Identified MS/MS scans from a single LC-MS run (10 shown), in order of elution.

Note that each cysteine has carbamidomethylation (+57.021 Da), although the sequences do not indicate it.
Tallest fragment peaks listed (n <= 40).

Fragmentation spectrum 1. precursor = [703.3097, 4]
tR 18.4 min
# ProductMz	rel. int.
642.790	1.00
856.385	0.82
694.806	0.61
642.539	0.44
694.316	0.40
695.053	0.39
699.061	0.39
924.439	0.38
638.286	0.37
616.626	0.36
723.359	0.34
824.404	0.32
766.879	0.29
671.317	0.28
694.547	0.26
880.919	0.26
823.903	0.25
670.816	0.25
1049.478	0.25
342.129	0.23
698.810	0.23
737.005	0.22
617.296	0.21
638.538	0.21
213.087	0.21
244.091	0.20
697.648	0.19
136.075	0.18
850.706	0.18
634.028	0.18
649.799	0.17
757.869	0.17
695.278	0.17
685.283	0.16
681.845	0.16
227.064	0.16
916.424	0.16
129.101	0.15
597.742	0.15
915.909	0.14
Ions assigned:
  723.36 y13^2
  766.88 y14^2 +S
  823.90 y15^2 +N
  880.92 y16^2 +N
  924.44 y17^2 +S
  616.63 y17^3
  1049.48 y19^2 +SY
  856.39 y23^3
  642.54 y23^4
  244.09 b2 +QD
  671.32 y12-NH3^2
  757.87 y14-H2O^2
  915.91 y17-NH3^2
  227.06 b2-NH3
  698.81 parent-H2O^4
  699.06 parent-NH3^4
  213.09 int. DP
  342.13 int. PDE
  136.08 immonium Y
  642.79 y23^4 iso1
  824.40 y15^2 iso1
Proposed peptide: QDPDEQSYSNNSSESHTSSARQLSR (prob. 90%)
Calculated monoisotopic mass: 2809.2135 Da; Precursor error: -1.4 ppm; Bonds covered: 7 of 24

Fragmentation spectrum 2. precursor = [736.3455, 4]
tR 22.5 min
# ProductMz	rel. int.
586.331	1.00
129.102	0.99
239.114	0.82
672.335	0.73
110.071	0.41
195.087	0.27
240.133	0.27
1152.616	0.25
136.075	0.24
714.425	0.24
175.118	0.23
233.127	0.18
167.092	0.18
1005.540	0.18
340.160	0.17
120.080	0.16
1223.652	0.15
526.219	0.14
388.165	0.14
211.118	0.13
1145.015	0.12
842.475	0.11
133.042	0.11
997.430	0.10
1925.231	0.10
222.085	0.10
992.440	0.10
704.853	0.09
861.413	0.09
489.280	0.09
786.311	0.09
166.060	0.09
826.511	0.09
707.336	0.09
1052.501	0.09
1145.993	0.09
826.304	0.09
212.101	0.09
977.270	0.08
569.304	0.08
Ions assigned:
  175.12 y1 +R
  489.28 y4 +NLS
  586.33 y5 +P
  714.43 y6 +K
  842.48 y7 +Q
  1005.54 y8 +Y
  1152.62 y9 +F
  1223.65 y10 +A
  1145.02 y19^2
  239.11 b2 +TH
  340.16 b3 +T
  526.22 b5 +GE
  569.30 y5-NH3
  211.12 a2
  212.10 int. PN
  110.07 immonium H
  120.08 immonium F
  133.04 immonium C(cam)
  136.08 immonium Y
Proposed peptide: THTGEKPYGCNECGKAFYQKPNLSR (prob. 99%)
Calculated monoisotopic mass: 2941.3599 Da; Precursor error: -2.4 ppm; Bonds covered: 12 of 24

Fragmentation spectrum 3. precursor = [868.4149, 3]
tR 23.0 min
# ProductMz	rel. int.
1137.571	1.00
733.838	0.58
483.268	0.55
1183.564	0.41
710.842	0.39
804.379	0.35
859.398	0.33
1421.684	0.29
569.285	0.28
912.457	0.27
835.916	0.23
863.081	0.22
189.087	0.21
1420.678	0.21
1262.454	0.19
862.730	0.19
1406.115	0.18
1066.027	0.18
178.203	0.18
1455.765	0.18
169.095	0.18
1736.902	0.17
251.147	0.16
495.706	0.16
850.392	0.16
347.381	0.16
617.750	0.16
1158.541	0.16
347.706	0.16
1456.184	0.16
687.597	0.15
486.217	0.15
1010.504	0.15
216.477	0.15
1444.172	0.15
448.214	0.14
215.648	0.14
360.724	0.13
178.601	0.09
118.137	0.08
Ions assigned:
  483.27 y4
  912.46 y9
  1137.57 y11 +PQ
  569.29 y11^2
  1420.68 y14 +PAD
  710.84 y14^2
  835.92 y16^2 +LH
  1158.54 y22^2
  189.09 b2 +TS
  1183.56 b11
  733.84 b14^2 +PAD
  448.21 y9-NH3^2
  862.73 parent-NH3^3
  1421.68 y14 iso1
Proposed peptide: TSVDASKEDLHPADPQSGEGVPPNR (prob. 90%)
Calculated monoisotopic mass: 2602.2259 Da; Precursor error: -1.2 ppm; Bonds covered: 7 of 24

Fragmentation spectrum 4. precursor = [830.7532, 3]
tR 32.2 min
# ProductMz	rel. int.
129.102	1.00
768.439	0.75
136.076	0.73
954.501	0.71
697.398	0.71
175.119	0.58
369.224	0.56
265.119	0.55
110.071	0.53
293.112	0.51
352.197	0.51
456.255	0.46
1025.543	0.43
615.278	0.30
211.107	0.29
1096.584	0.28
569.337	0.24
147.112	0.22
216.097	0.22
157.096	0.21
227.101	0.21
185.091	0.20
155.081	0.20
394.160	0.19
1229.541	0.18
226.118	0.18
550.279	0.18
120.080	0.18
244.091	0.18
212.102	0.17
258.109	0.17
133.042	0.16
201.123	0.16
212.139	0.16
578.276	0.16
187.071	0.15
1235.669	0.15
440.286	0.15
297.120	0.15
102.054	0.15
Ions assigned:
  175.12 y1 +R
  369.22 y3 +PP
  456.26 y4 +S
  569.34 y5 +I
  697.40 y7 +GA
  768.44 y8 +A
  954.50 y10 +GE
  1025.54 y11 +A
  1096.58 y12 +A
  293.11 b2 +YE
  394.16 b3 +T
  578.28 b5 +AL
  352.20 y3-NH3
  265.12 a2
  129.10 int. VG-CO
  157.10 int. VG
  185.09 int. SP
  187.07 int. GE
  201.12 int. IS
  216.10 int. TN
  244.09 int. NE
  258.11 int. AGE
  102.05 immonium E
  136.08 immonium Y
Proposed peptide: YETALKVGSTTNEAAGEAGAISPPR (prob. 99%)
Calculated monoisotopic mass: 2489.2398 Da; Precursor error: -0.8 ppm; Bonds covered: 12 of 24

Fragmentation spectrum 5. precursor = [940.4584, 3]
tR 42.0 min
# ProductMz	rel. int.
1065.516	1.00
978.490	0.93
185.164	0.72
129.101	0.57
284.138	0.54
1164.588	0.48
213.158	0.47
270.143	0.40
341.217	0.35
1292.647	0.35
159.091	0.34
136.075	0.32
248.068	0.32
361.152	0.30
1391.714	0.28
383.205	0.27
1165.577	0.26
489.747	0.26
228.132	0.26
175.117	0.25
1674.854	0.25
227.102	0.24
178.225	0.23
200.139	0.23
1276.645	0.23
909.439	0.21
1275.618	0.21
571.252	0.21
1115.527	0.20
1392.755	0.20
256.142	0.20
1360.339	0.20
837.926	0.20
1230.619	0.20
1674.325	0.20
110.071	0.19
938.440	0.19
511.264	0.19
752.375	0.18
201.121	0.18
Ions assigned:
  978.49 y9
  489.75 y9^2
  1065.52 y10 +S
  1164.59 y11 +V
  1292.65 y12 +Q
  1391.71 y13 +V
  1674.85 y15 +PW
  837.93 y15^2
  213.16 b2 +VI
  129.10 y1-H2O
  1275.62 y12-NH3
  1115.53 y20-NH3^2
  185.16 a2
  200.14 int. VQ-CO
  201.12 int. IS
  227.10 int. EP
  228.13 int. VQ
  248.07 int. SC
  256.14 int. PW-CO
  284.14 int. PW
  361.15 int. ISC
  383.21 int. PWV
  511.26 int. PWVQ
  159.09 immonium W
Proposed peptide: VISCLEQGEEPWVQVSPEFKDSAGK (prob. 90%)
Calculated monoisotopic mass: 2818.3484 Da; Precursor error: +1.8 ppm; Bonds covered: 7 of 24

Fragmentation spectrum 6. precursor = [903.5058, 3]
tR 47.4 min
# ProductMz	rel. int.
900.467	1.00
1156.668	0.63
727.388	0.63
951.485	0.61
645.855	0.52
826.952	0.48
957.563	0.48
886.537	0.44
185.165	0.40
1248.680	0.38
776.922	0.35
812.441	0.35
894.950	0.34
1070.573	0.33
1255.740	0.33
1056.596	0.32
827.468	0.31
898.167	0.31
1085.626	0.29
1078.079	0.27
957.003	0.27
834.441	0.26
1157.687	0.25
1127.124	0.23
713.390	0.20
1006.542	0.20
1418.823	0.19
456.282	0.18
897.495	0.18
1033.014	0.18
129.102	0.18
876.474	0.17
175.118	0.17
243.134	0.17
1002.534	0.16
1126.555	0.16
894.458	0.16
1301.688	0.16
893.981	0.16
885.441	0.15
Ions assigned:
  175.12 y1 +R
  886.54 y8
  957.56 y9 +A
  1085.63 y10 +Q
  1156.67 y11 +A
  1255.74 y12 +V
  826.95 y15^2 +PHY
  1070.57 y19^2
  1127.12 y20^2 +L
  1248.68 y23^2 +SGV
  456.28 b5
  1056.60 b10
  645.86 b12^2 +PH
  727.39 b13^2 +Y
  776.92 b14^2 +V
  812.44 b15^2 +A
  876.47 b16^2 +Q
  185.17 a2
  897.50 parent-H2O^3
  243.13 int. LE
Proposed peptide: VISGVLKETEPHYVAQAGLELLVSR (prob. 99%)
Calculated monoisotopic mass: 2707.4909 Da; Precursor error: +1.7 ppm; Bonds covered: 11 of 24

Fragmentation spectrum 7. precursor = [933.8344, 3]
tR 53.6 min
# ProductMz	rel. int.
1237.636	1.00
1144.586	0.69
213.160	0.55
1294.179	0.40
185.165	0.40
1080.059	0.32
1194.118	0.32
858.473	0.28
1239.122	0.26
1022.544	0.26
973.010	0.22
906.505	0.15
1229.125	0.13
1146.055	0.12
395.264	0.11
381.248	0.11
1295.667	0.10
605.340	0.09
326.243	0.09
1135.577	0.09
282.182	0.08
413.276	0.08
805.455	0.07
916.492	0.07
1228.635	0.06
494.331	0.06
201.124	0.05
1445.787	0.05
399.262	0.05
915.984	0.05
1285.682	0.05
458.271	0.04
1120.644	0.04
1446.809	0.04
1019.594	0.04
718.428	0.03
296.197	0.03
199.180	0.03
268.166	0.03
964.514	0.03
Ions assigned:
  458.27 y4
  605.34 y5 +F
  718.43 y6 +L
  805.46 y7 +S
  906.51 y8 +T
  1019.59 y9 +I
  1120.64 y10 +T
  1445.79 y13 +PEV
  858.47 y15^2 +NR
  915.98 y16^2 +D
  973.01 y17^2 +N
  1022.54 y18^2 +V
  1080.06 y19^2 +D
  1144.59 y20^2 +E
  1194.12 y21^2 +V
  1237.64 y22^2 +S
  1294.18 y23^2 +I
  213.16 b2 +VL
  326.24 b3 +I
  413.28 b4 +S
  1135.58 y20-H2O^2
  1228.64 y22-H2O^2
  1229.13 y22-NH3^2
  395.26 b4-H2O
  494.33 b5-H2O
  185.17 a2
  201.12 int. IS
  916.49 y16^2 iso1
Proposed peptide: VLISVEDVNDNRPEVTITSLFSPVR (prob. 99%)
Calculated monoisotopic mass: 2798.4814 Da; Precursor error: -0.0 ppm; Bonds covered: 17 of 24

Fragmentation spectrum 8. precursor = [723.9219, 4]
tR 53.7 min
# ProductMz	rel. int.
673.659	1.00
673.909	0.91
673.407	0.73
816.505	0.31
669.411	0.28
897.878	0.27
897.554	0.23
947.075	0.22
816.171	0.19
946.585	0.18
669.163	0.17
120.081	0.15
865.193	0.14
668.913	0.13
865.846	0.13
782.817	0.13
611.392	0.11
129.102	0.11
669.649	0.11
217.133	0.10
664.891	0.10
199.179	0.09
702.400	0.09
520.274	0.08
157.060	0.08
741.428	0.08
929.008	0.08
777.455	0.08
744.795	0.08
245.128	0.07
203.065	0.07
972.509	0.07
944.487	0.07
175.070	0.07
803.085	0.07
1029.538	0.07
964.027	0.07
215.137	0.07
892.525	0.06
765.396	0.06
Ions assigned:
  741.43 y6
  664.89 y11^2
  777.46 y13^2 +PK
  946.59 y16^2 +PKL
  744.80 y19^3 +NLL
  816.17 y21^3 +TL
  865.19 y22^3 +F
  897.55 y23^3 +P
  673.41 y23^4
  203.07 b2 +SD
  175.07 a2
  120.08 immonium F
  673.66 y23^4 iso1
  673.91 y23^4 iso2
  816.51 y21^3 iso1
Proposed peptide: SDPFTLNLLPKLPKPYITINNLKPR (prob. 90%)
Calculated monoisotopic mass: 2891.6637 Da; Precursor error: -1.8 ppm; Bonds covered: 8 of 24

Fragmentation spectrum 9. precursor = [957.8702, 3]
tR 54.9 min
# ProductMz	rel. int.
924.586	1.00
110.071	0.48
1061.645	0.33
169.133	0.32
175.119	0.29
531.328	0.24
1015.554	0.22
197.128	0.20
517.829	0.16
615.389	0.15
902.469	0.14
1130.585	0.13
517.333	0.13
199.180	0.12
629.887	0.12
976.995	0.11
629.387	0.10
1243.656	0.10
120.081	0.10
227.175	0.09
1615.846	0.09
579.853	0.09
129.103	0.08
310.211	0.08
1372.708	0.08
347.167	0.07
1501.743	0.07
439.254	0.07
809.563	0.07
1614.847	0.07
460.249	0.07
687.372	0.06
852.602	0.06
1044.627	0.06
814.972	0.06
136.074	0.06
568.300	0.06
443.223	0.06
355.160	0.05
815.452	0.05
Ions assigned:
  175.12 y1 +R
  347.17 y3 +GD
  460.25 y4 +I
  687.37 y6 +NL
  902.47 y8 +SQ
  1015.55 y9 +L
  1130.59 y10 +D
  1243.66 y11 +L
  1372.71 y12 +E
  1501.74 y13 +E
  1614.85 y14 +L
  227.18 b2 +II
  809.56 b7
  924.59 b8 +D
  1061.65 b9 +H
  531.33 b9^2
  579.85 b10^2 +P
  629.39 b11^2 +V
  814.97 b14^2 +LEE
  443.22 y4-NH3
  1044.63 b9-NH3
  199.18 a2
  169.13 int. PV-CO
  197.13 int. PV
  310.21 int. PVL
  439.25 int. PVLE
  568.30 int. PVLEE
  110.07 immonium H
  629.89 b11^2 iso1
  1615.85 y14 iso1
Proposed peptide: IIIRSLLDHPVLEELDLSQNLIGDR (prob. 99%)
Calculated monoisotopic mass: 2870.5866 Da; Precursor error: +0.8 ppm; Bonds covered: 16 of 24

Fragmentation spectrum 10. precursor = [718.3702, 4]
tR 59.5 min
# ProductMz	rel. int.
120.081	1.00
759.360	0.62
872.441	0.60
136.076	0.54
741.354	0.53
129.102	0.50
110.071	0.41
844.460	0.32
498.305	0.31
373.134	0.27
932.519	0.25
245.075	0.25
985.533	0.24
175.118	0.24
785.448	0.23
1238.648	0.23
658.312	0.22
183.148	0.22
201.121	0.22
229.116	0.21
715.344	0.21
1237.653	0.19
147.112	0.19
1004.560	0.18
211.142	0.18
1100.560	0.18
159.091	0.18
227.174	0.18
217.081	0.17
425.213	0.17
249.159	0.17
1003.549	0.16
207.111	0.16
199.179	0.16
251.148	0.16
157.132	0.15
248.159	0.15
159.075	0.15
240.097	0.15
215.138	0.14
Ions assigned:
  147.11 y1 +K
  248.16 y2 +T
  498.31 y4 +HI
  785.45 y7 +STV
  932.52 y8 +F
  1003.55 y9 +A
  1237.65 y11 +SF
  658.31 b6
  759.36 b7 +T
  872.44 b8 +I
  985.53 b9 +L
  1100.56 b10 +D
  129.10 y1-H2O
  741.35 b7-H2O
  159.08 a2
  199.18 int. IL-CO
  201.12 int. SL
  215.14 int. LT
  217.08 int. DE-CO
  227.17 int. IL
  229.12 int. LD
  245.08 int. DE
  251.15 int. HI
  373.13 int. DEQ
  425.21 int. STVH
  110.07 immonium H
  120.08 immonium F
  136.08 immonium Y
  1004.56 y9 iso1
  1238.65 y11 iso1
Proposed peptide: DADRSLTILDEQLYSFAFSTVHITK (prob. 99%)
Calculated monoisotopic mass: 2869.4498 Da; Precursor error: +0.7 ppm; Bonds covered: 12 of 24

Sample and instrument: Experimental condition: run type: standard. Fragmentation was done with HCD. Material: synthetic peptides.